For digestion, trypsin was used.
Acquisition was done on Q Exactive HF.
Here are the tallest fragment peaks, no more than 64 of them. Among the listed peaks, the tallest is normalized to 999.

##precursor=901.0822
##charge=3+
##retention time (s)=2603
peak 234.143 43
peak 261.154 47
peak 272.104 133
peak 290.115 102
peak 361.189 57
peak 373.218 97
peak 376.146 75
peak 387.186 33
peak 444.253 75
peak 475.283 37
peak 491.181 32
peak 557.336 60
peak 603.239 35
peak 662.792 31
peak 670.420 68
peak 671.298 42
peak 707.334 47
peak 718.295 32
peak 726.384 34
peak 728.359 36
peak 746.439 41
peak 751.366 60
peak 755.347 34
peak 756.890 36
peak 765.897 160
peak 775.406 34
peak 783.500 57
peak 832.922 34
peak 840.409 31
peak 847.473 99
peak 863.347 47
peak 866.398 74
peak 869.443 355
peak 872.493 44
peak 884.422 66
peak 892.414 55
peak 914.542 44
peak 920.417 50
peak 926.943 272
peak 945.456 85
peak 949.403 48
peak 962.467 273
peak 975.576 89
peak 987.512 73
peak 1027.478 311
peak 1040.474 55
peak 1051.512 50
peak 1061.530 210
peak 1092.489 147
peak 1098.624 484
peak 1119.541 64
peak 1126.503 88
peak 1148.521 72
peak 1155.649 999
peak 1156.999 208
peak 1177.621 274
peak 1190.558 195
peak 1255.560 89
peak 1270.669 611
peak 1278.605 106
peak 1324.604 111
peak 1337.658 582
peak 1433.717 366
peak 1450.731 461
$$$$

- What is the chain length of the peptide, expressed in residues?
  25 residues.

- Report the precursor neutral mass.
  By the relation M = (m/z − 1.00728) × 3, M is 2700.225 Da.

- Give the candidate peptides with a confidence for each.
  MSAVEEMAGMDVLC(+57.02)SDKTGTLTLNK, probability 99%

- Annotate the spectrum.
  y12 1337.658, y13 1450.731, y13-NH3 1433.717, y11 1177.621, y18^2+ 962.467, y17^2+ 926.943, y20^2+ 1092.489, b3-H2O 272.104, b3 290.115, y8 847.473, y9 975.576, y21-NH3^2+ 1148.521, y2 261.154, y7 746.439, y4 475.283, y15^2+ 832.922, y14^2+ 775.406, int. SAVE 387.186